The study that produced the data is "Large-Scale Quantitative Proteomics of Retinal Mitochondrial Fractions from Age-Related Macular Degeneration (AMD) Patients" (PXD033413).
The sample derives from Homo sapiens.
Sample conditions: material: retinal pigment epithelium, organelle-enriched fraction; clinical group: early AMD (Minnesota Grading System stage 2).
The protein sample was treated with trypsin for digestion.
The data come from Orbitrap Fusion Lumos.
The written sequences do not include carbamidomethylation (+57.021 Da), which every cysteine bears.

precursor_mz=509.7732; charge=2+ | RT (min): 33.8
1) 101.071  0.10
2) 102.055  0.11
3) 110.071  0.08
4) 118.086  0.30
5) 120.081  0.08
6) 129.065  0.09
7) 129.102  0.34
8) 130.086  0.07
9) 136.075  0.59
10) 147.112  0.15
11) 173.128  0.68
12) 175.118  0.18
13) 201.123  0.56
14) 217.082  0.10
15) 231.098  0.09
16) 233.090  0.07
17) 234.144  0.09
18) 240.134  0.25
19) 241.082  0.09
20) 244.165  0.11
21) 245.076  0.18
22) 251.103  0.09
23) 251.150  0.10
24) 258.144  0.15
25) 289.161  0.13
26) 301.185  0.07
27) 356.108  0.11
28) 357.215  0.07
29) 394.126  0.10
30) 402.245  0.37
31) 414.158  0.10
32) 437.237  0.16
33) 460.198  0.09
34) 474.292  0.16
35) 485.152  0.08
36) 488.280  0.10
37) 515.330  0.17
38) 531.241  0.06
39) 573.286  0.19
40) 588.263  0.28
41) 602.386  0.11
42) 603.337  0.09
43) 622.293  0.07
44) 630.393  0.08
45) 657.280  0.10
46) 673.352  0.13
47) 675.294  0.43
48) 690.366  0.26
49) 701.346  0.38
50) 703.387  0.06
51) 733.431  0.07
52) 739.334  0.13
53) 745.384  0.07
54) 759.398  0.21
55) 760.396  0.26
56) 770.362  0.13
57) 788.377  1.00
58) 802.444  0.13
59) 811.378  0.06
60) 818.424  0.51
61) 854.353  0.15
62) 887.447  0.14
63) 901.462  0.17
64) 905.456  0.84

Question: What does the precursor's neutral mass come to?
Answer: From (m/z − 1.00728) × 2 we get 1017.532 Da.

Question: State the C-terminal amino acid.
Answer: It is valine (V).

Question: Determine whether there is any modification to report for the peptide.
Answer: No modifications to list.

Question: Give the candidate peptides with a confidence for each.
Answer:
- ISGASEKDIV, confident, 99%

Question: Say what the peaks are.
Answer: 788.377 -> b8; 905.456 -> y9; 173.128 -> a2; 201.123 -> b2; 818.424 -> y8; 118.086 -> y1; 690.366 -> y6; 240.134 -> b3-H2O; 901.462 -> b9; 474.292 -> y4; 258.144 -> b3; 887.447 -> y9-H2O; 673.352 -> b7; 770.362 -> b8-H2O; 102.055 -> Imm-E; 217.082 -> SE internal; 101.071 -> GA-CO internal; 129.065 -> GA internal; 603.337 -> y5; 357.215 -> KDI internal

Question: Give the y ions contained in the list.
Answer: y1, y4, y5, y6, y8 and y9.

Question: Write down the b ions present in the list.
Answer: b2, b3, b7, b8 and b9.

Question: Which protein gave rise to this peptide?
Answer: Glutamate dehydrogenase 2, mitochondrial (GLUD2, P49448), residues 497 to 506; it is shared, with other genes numbering 1.